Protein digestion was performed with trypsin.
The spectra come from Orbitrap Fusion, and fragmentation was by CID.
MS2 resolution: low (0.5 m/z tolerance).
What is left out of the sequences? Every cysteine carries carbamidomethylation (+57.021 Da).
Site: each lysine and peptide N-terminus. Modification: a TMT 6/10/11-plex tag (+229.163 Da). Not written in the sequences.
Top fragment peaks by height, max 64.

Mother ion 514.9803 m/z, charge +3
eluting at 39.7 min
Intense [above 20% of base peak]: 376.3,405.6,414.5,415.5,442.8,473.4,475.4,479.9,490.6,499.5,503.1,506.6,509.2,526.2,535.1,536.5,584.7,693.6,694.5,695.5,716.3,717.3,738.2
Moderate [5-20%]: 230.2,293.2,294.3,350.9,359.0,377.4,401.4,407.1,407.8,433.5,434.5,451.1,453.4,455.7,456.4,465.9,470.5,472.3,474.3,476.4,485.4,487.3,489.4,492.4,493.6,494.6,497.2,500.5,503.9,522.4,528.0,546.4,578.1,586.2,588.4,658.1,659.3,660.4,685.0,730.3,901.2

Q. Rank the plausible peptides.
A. SLGTAGPPSAVK
Probability correct: 0.99
Competing matches: none

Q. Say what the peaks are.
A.
b6++	359.0
y1	376.3
y1 isotope	377.4
y6++	414.5
y7++	442.8
b8++	455.7
y2	475.4
y2 isotope	476.4
b3	487.3
b9++	499.5
prec-H2O+++	509.2
b10++	535.1
y3	546.4
b11++	584.7
b4	588.4
b5	659.3
b5 isotope	660.4
b6	716.3
b6 isotope	717.3
y5	730.3

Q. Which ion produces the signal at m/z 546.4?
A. At m/z 546.4 the ion is y3, which denotes the last 3 residues (AVK), charge 1+.

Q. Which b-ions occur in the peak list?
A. b3, b4, b5, b6, b8, b9, b10 and b11.

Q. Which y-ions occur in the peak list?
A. y1, y2, y3, y5, y6 and y7.